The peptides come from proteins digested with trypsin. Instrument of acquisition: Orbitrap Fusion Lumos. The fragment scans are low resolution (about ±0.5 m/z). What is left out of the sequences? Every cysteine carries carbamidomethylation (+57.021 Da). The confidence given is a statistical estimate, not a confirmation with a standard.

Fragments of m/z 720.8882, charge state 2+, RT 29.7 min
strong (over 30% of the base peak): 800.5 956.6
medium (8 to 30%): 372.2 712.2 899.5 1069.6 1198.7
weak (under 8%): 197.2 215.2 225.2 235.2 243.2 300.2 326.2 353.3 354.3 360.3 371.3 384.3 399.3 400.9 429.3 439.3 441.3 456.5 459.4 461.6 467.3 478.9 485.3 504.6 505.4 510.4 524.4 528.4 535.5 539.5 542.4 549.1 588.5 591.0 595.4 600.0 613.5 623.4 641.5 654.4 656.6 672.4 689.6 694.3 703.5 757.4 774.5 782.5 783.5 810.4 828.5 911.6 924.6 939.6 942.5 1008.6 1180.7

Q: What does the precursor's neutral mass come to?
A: The calculation (m/z − 1.00728) × 2 returns 1439.762 Da.

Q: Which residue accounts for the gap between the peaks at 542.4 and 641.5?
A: Observed 99.1, residue mass 99.1, matched to valine (V).

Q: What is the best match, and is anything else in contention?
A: {"EIEIGVPDEVGRK": "firm, 99%"}

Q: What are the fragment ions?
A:
215.2 → a2+
225.2 → b2-H2O+
243.2 → b2+
354.3 → b3-H2O+
360.3 → y3+
372.2 → b3+
400.9 → y7++
459.4 → y4+
467.3 → b4-H2O+
485.3 → b4+
524.4 → b5-H2O+
535.5 → y10++
542.4 → b5+
588.5 → y5+
600.0 → y11++
613.5 → a6+
623.4 → b6-H2O+
641.5 → b6+
656.6 → y12++
703.5 → y6+
712.2 → precursor-H2O++
782.5 → y7-H2O+
800.5 → y7+
899.5 → y8+
939.6 → y9-NH3+
956.6 → y9+
1069.6 → y10+
1180.7 → y11-H2O+
1198.7 → y11+

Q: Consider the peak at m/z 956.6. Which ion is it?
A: The annotation at m/z 956.6 is y9+, which stands for the last 9 residues (GVPDEVGRK), charge 1+.

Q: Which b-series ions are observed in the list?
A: b2, b3, b4, b5 and b6.

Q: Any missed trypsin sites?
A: The number of missed sites is 1: after R12.